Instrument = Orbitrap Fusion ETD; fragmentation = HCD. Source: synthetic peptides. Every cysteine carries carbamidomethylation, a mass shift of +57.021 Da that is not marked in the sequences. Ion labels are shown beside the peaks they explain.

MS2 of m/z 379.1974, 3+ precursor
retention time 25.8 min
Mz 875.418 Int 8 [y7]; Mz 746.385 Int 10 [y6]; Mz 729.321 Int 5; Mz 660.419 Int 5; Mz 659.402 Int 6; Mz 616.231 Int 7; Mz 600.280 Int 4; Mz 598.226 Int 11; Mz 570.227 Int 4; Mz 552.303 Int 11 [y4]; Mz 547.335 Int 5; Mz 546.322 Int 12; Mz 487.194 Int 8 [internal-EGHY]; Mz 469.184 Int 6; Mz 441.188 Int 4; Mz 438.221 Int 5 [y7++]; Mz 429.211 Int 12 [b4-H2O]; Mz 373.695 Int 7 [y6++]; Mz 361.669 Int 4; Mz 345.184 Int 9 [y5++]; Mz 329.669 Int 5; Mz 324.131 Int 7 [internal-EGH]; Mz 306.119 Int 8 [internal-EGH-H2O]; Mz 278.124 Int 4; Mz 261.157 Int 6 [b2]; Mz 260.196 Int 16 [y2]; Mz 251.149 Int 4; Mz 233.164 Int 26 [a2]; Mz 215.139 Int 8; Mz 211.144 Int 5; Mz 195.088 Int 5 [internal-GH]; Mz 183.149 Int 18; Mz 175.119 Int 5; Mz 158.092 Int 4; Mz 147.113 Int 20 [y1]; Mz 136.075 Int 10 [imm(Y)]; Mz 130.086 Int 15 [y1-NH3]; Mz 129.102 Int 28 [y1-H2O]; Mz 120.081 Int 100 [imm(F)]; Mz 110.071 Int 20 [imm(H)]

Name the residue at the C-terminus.
That is lysine (K).

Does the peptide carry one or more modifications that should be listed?
No, nothing to report.

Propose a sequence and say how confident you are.
  FIEGHYELK (confident)

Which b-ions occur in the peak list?
b2.

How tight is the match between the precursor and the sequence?
The theoretical m/z is 379.1976, which gives an error of -0.5 ppm.

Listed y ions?
y1, y2, y4, y5, y6 and y7.

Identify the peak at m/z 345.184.
At m/z 345.184 the ion is y5++, which denotes the last 5 residues (HYELK), charge 2+.